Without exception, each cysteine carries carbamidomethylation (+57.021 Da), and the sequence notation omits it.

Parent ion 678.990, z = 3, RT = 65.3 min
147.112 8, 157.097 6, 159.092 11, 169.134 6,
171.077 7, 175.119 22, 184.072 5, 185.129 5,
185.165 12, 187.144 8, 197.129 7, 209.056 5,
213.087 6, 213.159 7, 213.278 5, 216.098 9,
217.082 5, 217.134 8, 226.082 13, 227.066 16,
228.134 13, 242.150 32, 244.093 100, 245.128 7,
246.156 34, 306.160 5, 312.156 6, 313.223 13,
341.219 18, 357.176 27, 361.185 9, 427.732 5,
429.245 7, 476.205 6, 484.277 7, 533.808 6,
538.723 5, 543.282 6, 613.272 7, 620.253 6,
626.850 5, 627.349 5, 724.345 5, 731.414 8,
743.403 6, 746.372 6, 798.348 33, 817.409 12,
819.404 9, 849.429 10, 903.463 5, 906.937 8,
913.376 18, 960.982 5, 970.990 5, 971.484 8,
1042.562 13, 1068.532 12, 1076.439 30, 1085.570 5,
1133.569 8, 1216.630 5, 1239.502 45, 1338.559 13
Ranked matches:
* DQLVGALVYYDGQHDDAR: 0.99
Mods: none | Chemical formula: C88H131N25O31 | Theoretical neutral mass: 2033.9443 Da | Bond coverage: 12 of 17 | From protein: Glycerol-3-phosphate dehydrogenase (DPMN_189351, A0A9D4DUQ8) | Organism: Dreissena polymorpha
Annotated peaks: 244.093 -> b2, 1239.502 -> y10, 246.156 -> y2, 798.348 -> y7, 242.150 -> int(QL), 1076.439 -> y9, 357.176 -> b3, 175.119 -> y1, 913.376 -> y8, 341.219 -> int(QLV), 227.066 -> b2-NH3, 228.134 -> int(VGA), 226.082 -> b2-H2O, 1338.559 -> y11, 185.165 -> int(LV-CO), 361.185 -> y3, 216.098 -> a2, 613.272 -> y5, 213.159 -> int(LV), 620.253 -> y10^2, 476.205 -> y4, 157.097 -> int(VG), 538.723 -> y9^2, 185.129 -> int(AL)

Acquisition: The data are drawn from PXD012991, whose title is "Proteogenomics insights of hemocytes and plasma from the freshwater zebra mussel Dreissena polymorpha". The sample originates from Dreissena polymorpha. Enzymatic digestion was performed using trypsin. Measurements were performed with Q Exactive as the instrument.